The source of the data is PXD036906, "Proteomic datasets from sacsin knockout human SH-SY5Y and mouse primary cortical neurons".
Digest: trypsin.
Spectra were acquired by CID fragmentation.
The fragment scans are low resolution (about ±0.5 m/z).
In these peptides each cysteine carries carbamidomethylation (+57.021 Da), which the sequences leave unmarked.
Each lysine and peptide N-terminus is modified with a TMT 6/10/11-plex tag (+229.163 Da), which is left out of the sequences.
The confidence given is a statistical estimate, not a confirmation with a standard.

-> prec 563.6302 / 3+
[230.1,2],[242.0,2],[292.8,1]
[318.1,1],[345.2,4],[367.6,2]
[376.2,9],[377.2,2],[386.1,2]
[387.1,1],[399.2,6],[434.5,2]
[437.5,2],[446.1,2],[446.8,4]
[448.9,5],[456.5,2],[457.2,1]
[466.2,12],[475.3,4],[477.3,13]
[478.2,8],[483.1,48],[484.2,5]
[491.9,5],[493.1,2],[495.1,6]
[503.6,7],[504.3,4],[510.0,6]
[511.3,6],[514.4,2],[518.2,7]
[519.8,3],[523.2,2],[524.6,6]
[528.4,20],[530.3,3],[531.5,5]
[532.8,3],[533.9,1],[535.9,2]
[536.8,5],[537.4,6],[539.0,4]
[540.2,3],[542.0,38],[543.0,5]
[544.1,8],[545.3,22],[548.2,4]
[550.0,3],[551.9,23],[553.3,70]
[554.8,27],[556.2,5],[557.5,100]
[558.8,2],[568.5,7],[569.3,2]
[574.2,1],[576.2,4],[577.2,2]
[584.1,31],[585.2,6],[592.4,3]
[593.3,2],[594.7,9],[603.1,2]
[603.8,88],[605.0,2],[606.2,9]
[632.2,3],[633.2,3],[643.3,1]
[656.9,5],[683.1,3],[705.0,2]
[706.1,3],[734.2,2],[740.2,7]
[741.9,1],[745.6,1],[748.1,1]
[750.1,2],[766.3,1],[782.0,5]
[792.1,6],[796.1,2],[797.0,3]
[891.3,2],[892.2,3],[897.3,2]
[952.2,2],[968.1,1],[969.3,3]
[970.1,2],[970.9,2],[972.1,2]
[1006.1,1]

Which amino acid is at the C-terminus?
The residue is arginine (R).

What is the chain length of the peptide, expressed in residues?
The peptide has 17 residues.

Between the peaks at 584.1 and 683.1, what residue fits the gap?
Gap of 99.0 observed, consistent with residue mass 99.1 for valine (V).

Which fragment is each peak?
y4 at 386.1; y9²⁺ at 399.2; b9-H2O²⁺ or y5-NH3 at 466.2; y5 at 483.1; y5 iso1 at 484.2; y12²⁺ at 528.4; b11²⁺ at 553.3; parent-H2O³⁺ at 557.5; y6 at 584.1; y6 iso1 at 585.2; b12-H2O²⁺ at 594.7; b12²⁺ at 603.8; y14-NH3²⁺ or y14-H2O²⁺ at 606.2; y7 at 683.1; y8 at 740.2; b8 at 892.2

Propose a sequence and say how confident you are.
1) GSSTATGTGGVTPPGGR (0.99)

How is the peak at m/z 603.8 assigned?
m/z 603.8, ion b12²⁺, the first 12 residues (GSSTATGTGGVT), charge 2+.